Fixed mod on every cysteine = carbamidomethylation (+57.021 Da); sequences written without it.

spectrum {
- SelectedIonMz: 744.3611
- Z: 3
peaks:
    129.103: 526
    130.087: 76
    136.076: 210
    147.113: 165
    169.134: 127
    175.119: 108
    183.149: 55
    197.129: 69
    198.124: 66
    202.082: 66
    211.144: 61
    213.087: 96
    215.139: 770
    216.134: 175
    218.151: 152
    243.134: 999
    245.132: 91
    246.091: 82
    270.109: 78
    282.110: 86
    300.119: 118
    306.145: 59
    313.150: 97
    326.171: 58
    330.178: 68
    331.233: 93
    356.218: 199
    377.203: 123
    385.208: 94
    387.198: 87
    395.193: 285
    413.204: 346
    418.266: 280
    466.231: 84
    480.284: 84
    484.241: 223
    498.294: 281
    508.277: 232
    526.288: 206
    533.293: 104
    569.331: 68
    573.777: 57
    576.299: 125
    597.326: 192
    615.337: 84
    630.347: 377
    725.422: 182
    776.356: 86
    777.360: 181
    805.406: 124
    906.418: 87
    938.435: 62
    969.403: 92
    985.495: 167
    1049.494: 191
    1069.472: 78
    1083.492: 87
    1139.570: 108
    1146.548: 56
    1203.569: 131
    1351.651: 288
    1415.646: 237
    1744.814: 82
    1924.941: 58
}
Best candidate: LELMNSKPDGPPM[Oxidation]TQAQTEK
Assignment confidence: 0.99
Competing matches: none in contention
Formula: C93H155N25O34S2; Calculated monoisotopic mass: 2230.0610 Da; Intensity explained: 45%; Bonds covered: 11 of 19; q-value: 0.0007; Residues the ladder does not order: L1-E2, N5-K7, P8-D9, P12-M13, T14-Q15, A16-Q17, T18-E19
Marked peaks: b2 243.134, a2 215.139, y1-18 129.103, y13-64 1351.651, y13 1415.646, b3 356.218, y9 1049.494, y9-64 985.495, y1 147.113, y11 1203.569, y5 576.299, y7 805.406, y3 377.203, y11-64 1139.570, y16 1744.814, internal-PDG 270.109, y1-17 130.087, internal-NSK 330.178, y17(2+) 938.435, y18-64 1924.941, y10(2+) 573.777, y10 1146.548

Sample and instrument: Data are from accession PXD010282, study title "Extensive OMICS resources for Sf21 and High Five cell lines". The study covers Spodoptera frugiperda and Trichoplusia ni. Conditions of this sample: strain: Sf21; material: cells; extract: tryptic peptides, high pH reversed-phase prefractionated; method: MaxQuant Andromeda peak list, HCD FTMS. The enzyme used for digestion was trypsin. Where isotope peaks gave a fragment's charge, it was converted to its singly charged m/z.